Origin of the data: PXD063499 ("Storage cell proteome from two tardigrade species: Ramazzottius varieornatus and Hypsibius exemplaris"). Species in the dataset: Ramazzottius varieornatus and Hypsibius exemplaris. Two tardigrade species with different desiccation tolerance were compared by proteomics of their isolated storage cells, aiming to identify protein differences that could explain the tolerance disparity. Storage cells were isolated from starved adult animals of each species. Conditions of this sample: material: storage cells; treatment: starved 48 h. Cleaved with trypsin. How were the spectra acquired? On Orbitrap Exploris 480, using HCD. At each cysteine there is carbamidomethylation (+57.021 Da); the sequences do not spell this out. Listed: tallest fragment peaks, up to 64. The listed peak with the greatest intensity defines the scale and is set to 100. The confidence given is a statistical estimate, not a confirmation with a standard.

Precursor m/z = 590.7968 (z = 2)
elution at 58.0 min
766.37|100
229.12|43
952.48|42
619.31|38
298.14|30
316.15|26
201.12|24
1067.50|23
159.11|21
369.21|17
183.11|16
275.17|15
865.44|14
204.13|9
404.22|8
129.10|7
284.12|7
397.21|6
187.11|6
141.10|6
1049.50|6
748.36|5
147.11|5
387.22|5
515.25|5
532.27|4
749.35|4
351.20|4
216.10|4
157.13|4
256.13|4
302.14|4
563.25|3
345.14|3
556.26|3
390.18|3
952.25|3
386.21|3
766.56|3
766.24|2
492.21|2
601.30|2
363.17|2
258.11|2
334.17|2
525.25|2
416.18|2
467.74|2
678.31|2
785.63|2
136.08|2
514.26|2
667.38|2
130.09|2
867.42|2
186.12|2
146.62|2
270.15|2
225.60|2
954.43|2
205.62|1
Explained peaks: 147.11 = y1; 204.13 = y2; 275.17 = y3; 404.22 = y4; 532.27 = y5; 619.31 = y6; 766.37 = y7; 865.44 = y8; 952.48 = y9; 1067.50 = y10; 229.12 = b2; 316.15 = b3; 129.10 = y1-H2O; 130.09 = y1-NH3; 186.12 = y2-H2O; 187.11 = y2-NH3; 386.21 = y4-H2O; 514.26 = y5-H2O; 515.25 = y5-NH3; 601.30 = y6-H2O; 748.36 = y7-H2O; 749.35 = y7-NH3; 467.74 = y9-H2O++; 1049.50 = y10-H2O; 525.25 = y10-H2O++; 298.14 = b3-H2O; 397.21 = b4-H2O; 201.12 = a2; 216.10 = internal-SQ; 258.11 = internal-QE; 284.12 = internal-DSV-H2O; 302.14 = internal-DSV; 334.17 = internal-SVF; 345.14 = internal-SQE; 416.18 = internal-SQEA; 492.21 = internal-FSQE
Suggested sequence: LDSVFSQEAGK
How sure: 99%
Modified residues: none
Formula: C51H81N13O19
Precursor error: +1.6 ppm
Matched intensity: 80%
Bond coverage: 10 of 10
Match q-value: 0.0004
Precursor neutral mass: 1179.579 Da
Order not fixed by the main ion series: none